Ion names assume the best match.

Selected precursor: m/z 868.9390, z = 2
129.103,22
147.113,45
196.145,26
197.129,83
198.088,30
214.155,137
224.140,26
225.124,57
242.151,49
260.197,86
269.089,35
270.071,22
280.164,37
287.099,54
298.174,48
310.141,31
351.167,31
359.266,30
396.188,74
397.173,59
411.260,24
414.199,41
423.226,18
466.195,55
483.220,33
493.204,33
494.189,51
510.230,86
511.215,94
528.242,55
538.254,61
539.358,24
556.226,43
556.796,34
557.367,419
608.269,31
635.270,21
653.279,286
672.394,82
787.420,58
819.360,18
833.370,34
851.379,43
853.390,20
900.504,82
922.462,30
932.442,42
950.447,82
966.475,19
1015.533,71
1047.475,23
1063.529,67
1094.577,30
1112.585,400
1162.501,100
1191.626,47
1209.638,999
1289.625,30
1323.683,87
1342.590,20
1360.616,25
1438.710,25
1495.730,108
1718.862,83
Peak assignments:
* 147.11 = y1 +K
* 260.20 = y2 +L
* 359.27 = y3 +V
* 557.37 = y5 +PT
* 672.39 = y6 +D
* 787.42 = y7 +D
* 900.50 = y8 +L
* 1015.53 = y9 +D
* 1112.59 = y10 +P
* 556.80 = y10^2+
* 1209.64 = y11 +P
* 1323.68 = y12 +N
* 1438.71 = y13 +D
* 1495.73 = y14 +G
* 242.15 = b2 +QL
* 414.20 = b4 +GD
* 528.24 = b5 +N
* 129.10 = y1-H2O
* 539.36 = y5-H2O
* 1094.58 = y10-H2O
* 1191.63 = y11-H2O
* 224.14 = b2-H2O
* 225.12 = b2-NH3
* 396.19 = b4-H2O
* 397.17 = b4-NH3
* 510.23 = b5-H2O
* 511.22 = b5-NH3
* 608.27 = b6-NH3
* 819.36 = b8-H2O
* 932.44 = b9-H2O
* 1047.48 = b10-H2O
* 1162.50 = b11-H2O
* 1360.62 = b13-H2O
* 214.16 = a2
* 280.16 = internal PTV-H2O
* 287.10 = internal GDN
* 298.17 = internal PTV
* 310.14 = internal PPD
* 411.26 = internal PTVL
* 423.23 = internal PPDL
* 538.25 = internal PPDLD
* 556.23 = internal PDLDD
* 653.28 = internal PPDLDD
Proposed peptides:
#1 QLGDNPPDLDDPTVLK (confidence 0.99)
Modifications: none
Chemical formula: C75H121N19O28
Precursor error: +0.3 ppm
Intensity explained: 83%
Bond coverage: 13 of 15
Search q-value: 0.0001

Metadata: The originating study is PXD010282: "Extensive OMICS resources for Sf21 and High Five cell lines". Species in the dataset: Spodoptera frugiperda and Trichoplusia ni. Sample details: strain: High Five; material: cells; extract: tryptic peptides, high pH reversed-phase prefractionated; method: MaxQuant Andromeda peak list, HCD FTMS. Protease: trypsin. Note that fragments of known charge are reported as if singly charged.